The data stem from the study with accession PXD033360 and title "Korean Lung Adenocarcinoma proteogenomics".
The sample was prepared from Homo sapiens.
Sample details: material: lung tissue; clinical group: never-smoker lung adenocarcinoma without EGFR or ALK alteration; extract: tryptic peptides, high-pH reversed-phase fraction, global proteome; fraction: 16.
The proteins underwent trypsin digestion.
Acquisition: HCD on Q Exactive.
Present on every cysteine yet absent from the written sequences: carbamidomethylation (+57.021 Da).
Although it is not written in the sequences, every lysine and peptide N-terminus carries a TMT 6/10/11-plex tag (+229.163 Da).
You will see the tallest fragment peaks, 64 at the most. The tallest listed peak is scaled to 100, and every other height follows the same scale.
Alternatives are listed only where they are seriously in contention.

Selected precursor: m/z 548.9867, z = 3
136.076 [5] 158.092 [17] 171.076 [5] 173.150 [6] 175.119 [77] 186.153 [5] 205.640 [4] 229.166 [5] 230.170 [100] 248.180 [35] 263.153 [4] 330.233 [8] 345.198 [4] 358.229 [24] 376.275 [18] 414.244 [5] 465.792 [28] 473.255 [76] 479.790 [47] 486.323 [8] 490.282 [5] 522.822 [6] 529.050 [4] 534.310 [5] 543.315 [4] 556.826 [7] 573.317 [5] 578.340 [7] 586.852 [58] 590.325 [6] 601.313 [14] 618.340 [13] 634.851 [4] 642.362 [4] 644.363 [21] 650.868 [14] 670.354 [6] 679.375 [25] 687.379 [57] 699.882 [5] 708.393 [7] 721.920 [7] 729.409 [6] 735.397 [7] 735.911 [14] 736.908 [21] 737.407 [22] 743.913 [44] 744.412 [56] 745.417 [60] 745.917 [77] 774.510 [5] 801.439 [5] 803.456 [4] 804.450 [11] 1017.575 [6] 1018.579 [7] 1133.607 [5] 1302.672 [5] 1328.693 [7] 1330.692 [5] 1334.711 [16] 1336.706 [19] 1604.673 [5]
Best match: QDQKPGTSGLR (99%)
Theoretical neutral mass: 1643.9361 Da
Precursor error: +1.3 ppm
Share of listed intensity explained: 51%
Bonds covered: 9 of 10
From protein: Phosphoglucomutase-1 (PGM1, P36871)
Residues: 13-23
Protein's organism: Homo sapiens
Measured neutral mass: 1643.938 Da
Peptide ends: one end was not made by the enzyme
Assigned peaks: 158.092 y1-17, 175.119 y1, 230.170 intact tag, 330.233 a1, 358.229 b1, 414.244 y4-18, 473.255 b2, 479.790 b4^2+, 486.323 int QK, 522.822 y8^2+, 543.315 p-17^3+, 556.826 b6^2+, 573.317 a3, 578.340 y9-17^2+, 586.852 y9^2+, 590.325 y6, 601.313 b3, 644.363 y10^2+, 650.868 b8^2+, 670.354 y7-17, 679.375 b9^2+, 687.379 y7